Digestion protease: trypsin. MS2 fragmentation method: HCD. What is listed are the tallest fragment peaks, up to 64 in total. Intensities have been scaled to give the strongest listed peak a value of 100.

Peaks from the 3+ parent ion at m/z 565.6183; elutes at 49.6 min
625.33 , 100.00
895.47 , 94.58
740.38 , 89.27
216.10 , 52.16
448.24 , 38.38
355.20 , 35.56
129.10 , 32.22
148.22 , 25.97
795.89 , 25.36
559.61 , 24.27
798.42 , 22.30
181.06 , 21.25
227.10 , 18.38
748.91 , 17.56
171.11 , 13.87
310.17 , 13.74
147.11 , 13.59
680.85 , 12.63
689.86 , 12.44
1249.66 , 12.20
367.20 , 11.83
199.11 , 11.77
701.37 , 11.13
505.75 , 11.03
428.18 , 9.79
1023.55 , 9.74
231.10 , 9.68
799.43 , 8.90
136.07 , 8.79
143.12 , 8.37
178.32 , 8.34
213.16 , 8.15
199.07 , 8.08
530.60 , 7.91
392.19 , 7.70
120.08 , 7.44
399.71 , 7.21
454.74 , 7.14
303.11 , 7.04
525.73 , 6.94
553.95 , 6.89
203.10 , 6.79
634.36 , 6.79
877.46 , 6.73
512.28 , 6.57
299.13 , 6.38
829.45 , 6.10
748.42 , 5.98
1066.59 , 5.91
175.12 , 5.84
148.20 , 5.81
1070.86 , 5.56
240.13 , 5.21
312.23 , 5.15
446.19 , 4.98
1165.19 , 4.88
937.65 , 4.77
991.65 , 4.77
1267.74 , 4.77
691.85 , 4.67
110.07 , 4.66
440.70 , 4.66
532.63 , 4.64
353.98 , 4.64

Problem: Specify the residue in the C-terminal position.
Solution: Lysine (K).

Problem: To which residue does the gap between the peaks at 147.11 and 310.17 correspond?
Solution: Peak-to-peak difference 163.06; matches tyrosine (Y), residue mass 163.06.

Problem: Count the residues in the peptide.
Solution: Residue count: 14.

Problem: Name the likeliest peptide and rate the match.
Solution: SQTEPEKPPPFFYK
Reliability: near certain, 99%

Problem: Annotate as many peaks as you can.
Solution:
120.08	immonium F
129.10	y1-H2O
136.07	immonium Y
147.11	y1
199.07	b2-NH3
199.11	EP-CO internal
203.10	TE-CO internal
216.10	b2
227.10	EP internal
231.10	TE internal
299.13	b3-H2O
310.17	y2
355.20	PEK internal
392.19	PFF internal
399.71	y6^2
428.18	b4-H2O
440.70	b8-NH3^2
446.19	b4
448.24	y7^2
512.28	y8^2
559.61	parent-H2O^3
625.33	y10^2
680.85	y11-H2O^2
689.86	y11^2
701.37	y5
740.38	y12^2
795.89	y13-NH3^2
798.42	y6
895.47	y7
1023.55	y8
1249.66	y10

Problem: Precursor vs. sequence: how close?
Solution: The calculated m/z equals 565.6190; accordingly, the error equals -1.2 ppm.

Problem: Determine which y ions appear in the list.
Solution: y1, y2, y5, y6, y7, y8, y10, y11 and y12.

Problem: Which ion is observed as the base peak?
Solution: The annotation at m/z 625.33 is y10^2, which stands for the last 10 residues (PEKPPPFFYK), charge 2+.